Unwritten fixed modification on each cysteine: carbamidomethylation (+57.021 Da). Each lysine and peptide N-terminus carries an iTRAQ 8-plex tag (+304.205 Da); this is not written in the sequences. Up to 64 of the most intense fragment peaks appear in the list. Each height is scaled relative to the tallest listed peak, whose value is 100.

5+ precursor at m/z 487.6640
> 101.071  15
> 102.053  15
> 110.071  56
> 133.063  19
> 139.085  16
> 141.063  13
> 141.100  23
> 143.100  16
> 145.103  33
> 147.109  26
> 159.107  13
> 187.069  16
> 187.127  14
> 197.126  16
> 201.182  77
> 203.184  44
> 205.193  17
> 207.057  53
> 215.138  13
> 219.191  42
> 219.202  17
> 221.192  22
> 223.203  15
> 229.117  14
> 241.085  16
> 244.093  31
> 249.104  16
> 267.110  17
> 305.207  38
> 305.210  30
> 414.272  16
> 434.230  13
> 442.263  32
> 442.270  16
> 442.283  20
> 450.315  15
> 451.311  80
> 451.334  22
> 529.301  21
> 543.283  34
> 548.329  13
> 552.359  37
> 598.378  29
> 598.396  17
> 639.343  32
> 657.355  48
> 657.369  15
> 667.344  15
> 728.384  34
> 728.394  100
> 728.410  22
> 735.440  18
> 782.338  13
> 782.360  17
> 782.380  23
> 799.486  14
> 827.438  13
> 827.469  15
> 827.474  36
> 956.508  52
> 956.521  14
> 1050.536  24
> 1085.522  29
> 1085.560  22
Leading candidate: HSQAVEELADQLEQTK (0.99)
PTMs: only the fixed ones; Molecular formula: C90[13C]14H172N28[15N]2O36; Calculated monoisotopic mass: 2433.2961 Da; Precursor error: -5.1 ppm; Matched intensity: 33%; Bond coverage: 9 of 15; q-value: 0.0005; Measured neutral mass: 2433.284 Da; Order not fixed by the main ion series: L8-Q14
Peak labels: y1 +K at 451.311, y2 +T at 552.359, b1 +H at 442.270, b2 +S at 529.301, b3 +Q at 657.369, b4 +A at 728.394, b5 +V at 827.469, b6 +E at 956.508, b7 +E at 1085.560, b7^2+ at 543.283, b3-H2O at 639.343, a1 at 414.272, imm(Q) at 101.071, imm(E) at 102.053, imm(H) at 110.071, cleaved tag at 305.210

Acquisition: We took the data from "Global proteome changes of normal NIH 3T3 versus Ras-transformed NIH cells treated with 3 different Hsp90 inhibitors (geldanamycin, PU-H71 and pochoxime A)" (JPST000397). Sample organism: Mus musculus. An isogenic pair of normal and Ras-transformed NIH-3T3 mouse fibroblasts was used to test how three chemically different Hsp90 inhibitors (geldanamycin, PU-H71, pochoxime A) change the proteome, and whether transformed cells are more sensitive. Cells were treated at IC25 doses or with DMSO for 24 h, and the eight conditions were multiplexed with iTRAQ 8-plex in three biological experiments, each fractionated before LC-MS/MS. The sample: material: cultured fibroblast cells; time: 24 h treatment; medium: DMEM with 10% fetal bovine serum; mixed in run: normal NIH-3T3 and Ras-transformed NIH-3T3 cells treated with vehicle (DMSO), geldanamycin, PU-H71 or pochoxime A. Peptides were generated by digestion with trypsin. What were the spectra measured on? TripleTOF 5600.